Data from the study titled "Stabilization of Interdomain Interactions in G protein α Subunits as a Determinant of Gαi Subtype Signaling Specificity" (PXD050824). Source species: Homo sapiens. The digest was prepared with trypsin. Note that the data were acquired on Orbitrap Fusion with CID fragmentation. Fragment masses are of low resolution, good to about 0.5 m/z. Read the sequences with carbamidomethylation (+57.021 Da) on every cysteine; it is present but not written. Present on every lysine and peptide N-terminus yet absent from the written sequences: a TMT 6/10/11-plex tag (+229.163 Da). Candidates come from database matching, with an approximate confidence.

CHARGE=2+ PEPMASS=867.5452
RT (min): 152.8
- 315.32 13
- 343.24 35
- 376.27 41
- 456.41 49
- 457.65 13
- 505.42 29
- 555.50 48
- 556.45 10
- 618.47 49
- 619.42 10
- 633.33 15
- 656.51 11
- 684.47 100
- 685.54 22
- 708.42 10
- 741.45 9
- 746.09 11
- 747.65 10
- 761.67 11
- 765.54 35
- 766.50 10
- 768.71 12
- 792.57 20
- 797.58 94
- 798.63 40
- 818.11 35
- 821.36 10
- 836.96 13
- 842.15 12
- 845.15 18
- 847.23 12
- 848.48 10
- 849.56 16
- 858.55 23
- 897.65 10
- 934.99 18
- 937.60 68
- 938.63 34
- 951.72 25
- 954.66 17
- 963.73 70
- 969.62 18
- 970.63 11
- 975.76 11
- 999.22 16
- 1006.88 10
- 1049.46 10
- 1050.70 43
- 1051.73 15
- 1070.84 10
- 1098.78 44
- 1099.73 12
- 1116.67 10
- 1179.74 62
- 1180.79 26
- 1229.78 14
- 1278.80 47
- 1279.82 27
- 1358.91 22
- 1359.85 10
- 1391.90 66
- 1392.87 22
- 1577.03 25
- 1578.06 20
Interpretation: ILVELATFLEK 99%
Modifications: only the fixed ones
Monoisotopic mass: 1733.0745 Da
Precursor error: +0.8 ppm
Intensity explained: 73%
Cleavages seen: 9 of 10
Source protein: Myoferlin (MYOF, Q9NZM1)
Residues: 537-547
Protein's organism: Homo sapiens
Neutral mass: 1733.076 Da
Order not fixed by the main ion series: A6-T7
Labelled peaks: 376.27 = y1, 505.42 = y2, 618.47 = y3, 765.54 = y4, 937.60 = y6, 1050.70 = y7, 1179.74 = y8, 1278.80 = y9, 1391.90 = y10, 343.24 = b1, 456.41 = b2, 555.50 = b3, 684.47 = b4, 797.58 = b5, 969.62 = b7, 1116.67 = b8, 1229.78 = b9, 1358.91 = b10, 849.56 = y5-NH3, 951.72 = b7-H2O, 1098.78 = b8-H2O, 315.32 = a1, 656.51 = a4, 858.55 = p-H2O 2+, 556.45 = b3 M+1, 619.42 = y3 M+1, 685.54 = b4 M+1, 766.50 = y4 M+1, 798.63 = b5 M+1, 938.63 = y6 M+1, 970.63 = b7 M+1, 1051.73 = y7 M+1, 1099.73 = b8-H2O M+1, 1180.79 = y8 M+1, 1279.82 = y9 M+1, 1359.85 = b10 M+1, 1392.87 = y10 M+1